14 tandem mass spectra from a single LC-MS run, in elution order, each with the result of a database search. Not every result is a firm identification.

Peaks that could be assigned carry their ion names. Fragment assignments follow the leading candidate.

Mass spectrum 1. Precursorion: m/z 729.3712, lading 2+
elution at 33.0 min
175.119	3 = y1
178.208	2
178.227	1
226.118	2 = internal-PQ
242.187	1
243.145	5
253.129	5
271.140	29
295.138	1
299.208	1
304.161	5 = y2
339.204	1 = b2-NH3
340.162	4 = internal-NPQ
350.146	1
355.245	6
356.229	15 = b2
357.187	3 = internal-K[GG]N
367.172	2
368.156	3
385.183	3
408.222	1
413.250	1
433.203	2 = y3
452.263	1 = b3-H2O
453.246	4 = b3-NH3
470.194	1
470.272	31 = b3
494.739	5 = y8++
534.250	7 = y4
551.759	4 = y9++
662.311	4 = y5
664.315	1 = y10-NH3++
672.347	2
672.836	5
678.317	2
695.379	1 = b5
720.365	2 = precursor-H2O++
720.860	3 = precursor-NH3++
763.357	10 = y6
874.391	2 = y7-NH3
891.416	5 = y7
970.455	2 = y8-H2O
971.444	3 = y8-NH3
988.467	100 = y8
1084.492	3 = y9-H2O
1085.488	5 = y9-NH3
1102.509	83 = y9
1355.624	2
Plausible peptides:
1. LK[GG]NPQTQTEER | 99%
Explained intensity: 81%
Cleavages seen: 9 of 10
Source protein: E3 ubiquitin-protein ligase RNF213 (RNF213, Q63HN8)
Position in protein: 5141-5151

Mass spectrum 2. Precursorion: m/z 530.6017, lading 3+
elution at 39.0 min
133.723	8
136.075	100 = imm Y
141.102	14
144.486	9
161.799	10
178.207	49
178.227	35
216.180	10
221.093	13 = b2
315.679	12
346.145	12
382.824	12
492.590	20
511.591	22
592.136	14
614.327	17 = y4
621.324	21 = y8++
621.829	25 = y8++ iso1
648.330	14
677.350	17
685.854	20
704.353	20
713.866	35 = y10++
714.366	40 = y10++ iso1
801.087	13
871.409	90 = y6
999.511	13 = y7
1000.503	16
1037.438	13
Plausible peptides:
1. YGQK[GG]KPC[Carbamidomethyl]YIYR | 85%
2. YGQKK[GG]PC[Carbamidomethyl]YIYR | 15%
Explained intensity: 51%
Cleavages seen: 6 of 10
Source protein: Helicase ARIP4 (RAD54L2, Q9Y4B4)
Position in protein: 853-863

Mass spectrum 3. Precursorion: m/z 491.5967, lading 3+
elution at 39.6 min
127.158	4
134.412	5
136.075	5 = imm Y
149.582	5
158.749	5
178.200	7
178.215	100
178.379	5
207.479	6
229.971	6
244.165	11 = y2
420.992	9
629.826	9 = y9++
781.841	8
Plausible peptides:
1. LTTHK[GG]EELYPK | 60%

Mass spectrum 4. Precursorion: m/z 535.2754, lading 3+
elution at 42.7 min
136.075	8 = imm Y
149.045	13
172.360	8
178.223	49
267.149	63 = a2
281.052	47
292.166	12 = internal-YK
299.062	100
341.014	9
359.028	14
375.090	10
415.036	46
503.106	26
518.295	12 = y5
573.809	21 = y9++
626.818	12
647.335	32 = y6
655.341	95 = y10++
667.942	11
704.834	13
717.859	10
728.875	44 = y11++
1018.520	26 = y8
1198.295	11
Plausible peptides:
1. FFYKEK[GG]ESVNAK | 90%
2. FFYK[GG]EKESVNAK | 10%
Explained intensity: 45%
Cleavages seen: 6 of 11
Source protein: Ubiquitin carboxyl-terminal hydrolase 14 (USP14, P54578)
Position in protein: 331-342

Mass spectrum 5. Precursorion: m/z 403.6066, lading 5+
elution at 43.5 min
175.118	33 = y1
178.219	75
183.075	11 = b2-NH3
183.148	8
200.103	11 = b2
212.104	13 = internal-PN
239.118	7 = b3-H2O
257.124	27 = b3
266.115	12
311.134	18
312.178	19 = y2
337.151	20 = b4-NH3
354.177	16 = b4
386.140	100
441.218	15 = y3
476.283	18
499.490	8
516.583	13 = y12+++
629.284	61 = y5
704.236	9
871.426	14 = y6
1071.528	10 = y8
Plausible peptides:
1. AQGPLPNQHSLK[GG]GMEHR | 99%
Explained intensity: 52%
Cleavages seen: 10 of 16
Source protein: Angiomotin (AMOT, Q4VCS5)
Position in protein: 220-236

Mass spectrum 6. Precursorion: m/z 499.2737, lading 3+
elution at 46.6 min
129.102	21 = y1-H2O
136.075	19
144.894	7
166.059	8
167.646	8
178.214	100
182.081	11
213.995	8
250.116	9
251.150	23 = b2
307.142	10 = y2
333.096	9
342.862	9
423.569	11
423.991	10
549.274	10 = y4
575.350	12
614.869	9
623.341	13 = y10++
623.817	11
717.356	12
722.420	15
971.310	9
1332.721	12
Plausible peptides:
1. LHIGK[GG]GVQLEC[Carbamidomethyl]K | 90%
Explained intensity: 21%
Cleavages seen: 3 of 11
Source protein: Mothers against decapentaplegic homolog 4 (SMAD4, Q13485)
Position in protein: 381-392

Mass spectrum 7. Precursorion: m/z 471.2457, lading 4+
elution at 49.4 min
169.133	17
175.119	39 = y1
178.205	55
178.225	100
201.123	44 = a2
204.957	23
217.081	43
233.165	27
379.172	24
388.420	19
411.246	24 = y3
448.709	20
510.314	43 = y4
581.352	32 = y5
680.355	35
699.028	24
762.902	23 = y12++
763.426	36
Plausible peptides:
1. LDEGLRK[GG]EDMAVHVR | 90%
Explained intensity: 32%
Cleavages seen: 5 of 14
Source protein: E3 ubiquitin-protein ligase HUWE1 (HUWE1, Q7Z6Z7)
Position in protein: 4008-4022

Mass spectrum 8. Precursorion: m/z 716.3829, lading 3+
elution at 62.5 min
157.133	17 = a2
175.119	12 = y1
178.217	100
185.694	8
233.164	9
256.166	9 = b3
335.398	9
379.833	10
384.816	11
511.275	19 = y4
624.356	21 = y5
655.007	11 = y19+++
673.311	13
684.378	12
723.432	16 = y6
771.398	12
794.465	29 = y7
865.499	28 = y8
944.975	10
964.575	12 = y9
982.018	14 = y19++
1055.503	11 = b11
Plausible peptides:
1. AIAGGDEK[GG]GAAQVAAVLAQHR | 99%
Explained intensity: 51%
Cleavages seen: 10 of 20
Source protein: Sharpin (SHARPIN, Q9H0F6)
Position in protein: 182-202

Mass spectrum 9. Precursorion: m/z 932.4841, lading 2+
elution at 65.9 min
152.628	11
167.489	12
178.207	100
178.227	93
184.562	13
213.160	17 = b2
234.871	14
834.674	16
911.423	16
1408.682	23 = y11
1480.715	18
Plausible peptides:
1. LVTAAGDQTAK[GG]FWDVK | 50%
2. LVTAAGDQTAKFWDVK[GG] | 10%

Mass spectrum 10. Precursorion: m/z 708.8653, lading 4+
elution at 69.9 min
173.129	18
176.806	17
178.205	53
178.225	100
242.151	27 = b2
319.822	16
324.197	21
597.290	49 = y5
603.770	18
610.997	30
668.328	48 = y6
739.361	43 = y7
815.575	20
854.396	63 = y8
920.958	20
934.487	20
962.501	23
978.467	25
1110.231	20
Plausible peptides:
1. QIVLSK[GG]VDQSLHTNTSLDAASEYAK | 60%

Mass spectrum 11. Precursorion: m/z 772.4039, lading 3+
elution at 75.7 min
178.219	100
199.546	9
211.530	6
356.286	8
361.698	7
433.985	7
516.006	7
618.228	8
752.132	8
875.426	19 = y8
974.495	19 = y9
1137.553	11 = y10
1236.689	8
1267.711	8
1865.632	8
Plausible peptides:
1. VVNGPEILNK[GG]YVGESEANIR | 60%

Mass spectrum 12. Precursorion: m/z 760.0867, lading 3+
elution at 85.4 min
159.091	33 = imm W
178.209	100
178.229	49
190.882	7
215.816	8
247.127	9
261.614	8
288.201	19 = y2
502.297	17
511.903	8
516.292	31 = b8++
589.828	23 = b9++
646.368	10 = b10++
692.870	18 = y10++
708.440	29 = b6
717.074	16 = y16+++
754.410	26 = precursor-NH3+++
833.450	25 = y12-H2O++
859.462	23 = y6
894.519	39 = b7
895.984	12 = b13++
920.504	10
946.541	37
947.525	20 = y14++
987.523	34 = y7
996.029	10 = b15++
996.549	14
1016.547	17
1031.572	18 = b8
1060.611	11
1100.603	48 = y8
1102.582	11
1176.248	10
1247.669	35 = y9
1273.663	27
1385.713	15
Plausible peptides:
1. ERVPILWHFLQK[GG]EAELR | 99%
Explained intensity: 57%
Cleavages seen: 10 of 16
Source protein: E3 ubiquitin-protein ligase RNF213 (RNF213, Q63HN8)
Position in protein: 4763-4779

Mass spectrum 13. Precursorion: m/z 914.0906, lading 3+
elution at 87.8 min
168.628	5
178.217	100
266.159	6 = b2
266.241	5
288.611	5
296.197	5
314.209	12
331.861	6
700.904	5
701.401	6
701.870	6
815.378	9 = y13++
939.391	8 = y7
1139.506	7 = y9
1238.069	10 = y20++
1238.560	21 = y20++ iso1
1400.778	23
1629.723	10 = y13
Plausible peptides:
1. HKPFVSHFMPVM[Oxidation]FSLTWDMAC[Carbamidomethyl]R | 50%
2. HKPFVSHFM[Oxidation]PVMFSLTWDMAC[Carbamidomethyl]R | 10%

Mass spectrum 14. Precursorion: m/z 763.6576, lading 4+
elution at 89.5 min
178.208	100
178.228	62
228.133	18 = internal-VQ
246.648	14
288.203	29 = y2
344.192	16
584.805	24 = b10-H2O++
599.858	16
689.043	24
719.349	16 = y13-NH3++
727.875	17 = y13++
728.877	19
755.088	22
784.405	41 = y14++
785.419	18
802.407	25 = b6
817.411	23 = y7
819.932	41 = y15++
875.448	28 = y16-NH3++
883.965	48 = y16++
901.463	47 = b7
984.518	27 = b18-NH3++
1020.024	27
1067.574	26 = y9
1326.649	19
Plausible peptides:
1. LSK[GG]EETVLATVQALQTASHLSQQADLR | 90%
Explained intensity: 55%
Cleavages seen: 9 of 26
Source protein: Dolichyl-diphosphooligosaccharide--protein glycosyltransferase subunit 2 (RPN2, P04844)
Position in protein: 152-178

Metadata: Organism: Homo sapiens. Protease for the digest: trypsin. Mass spectrometer Orbitrap Fusion Lumos, fragmentation HCD.